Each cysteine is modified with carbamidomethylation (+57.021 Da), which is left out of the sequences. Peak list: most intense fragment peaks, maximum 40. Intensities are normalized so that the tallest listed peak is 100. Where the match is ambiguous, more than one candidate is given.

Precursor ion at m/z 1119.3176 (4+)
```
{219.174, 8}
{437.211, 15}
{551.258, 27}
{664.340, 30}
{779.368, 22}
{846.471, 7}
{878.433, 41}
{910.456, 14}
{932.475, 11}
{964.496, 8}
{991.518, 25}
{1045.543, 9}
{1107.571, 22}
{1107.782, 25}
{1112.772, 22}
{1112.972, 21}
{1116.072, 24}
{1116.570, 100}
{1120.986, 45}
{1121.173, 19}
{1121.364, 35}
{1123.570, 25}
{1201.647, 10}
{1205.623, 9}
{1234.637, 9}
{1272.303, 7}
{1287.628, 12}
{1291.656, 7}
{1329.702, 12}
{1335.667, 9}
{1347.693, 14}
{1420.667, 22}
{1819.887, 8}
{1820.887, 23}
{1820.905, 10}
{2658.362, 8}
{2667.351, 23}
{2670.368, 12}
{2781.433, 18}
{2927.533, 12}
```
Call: LGEHNIDVLEGNEQFINAAKIITHP[Oxidation]N[Ammonia-loss]FNGNTLDNDIMLIK (confidence 0.25)
Measured neutral mass: 4473.241 Da
Fragment matches:
437.211  b4
551.258  b5
664.340  b6
779.368  b7
846.471  y7
878.433  b8
991.518  b9
1205.623  y21²⁺
1420.667  b13

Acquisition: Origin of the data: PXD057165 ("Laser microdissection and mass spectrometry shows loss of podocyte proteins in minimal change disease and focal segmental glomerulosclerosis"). The sample was taken from Homo sapiens. The digesting enzyme was trypsin. MS instrument: Q Exactive.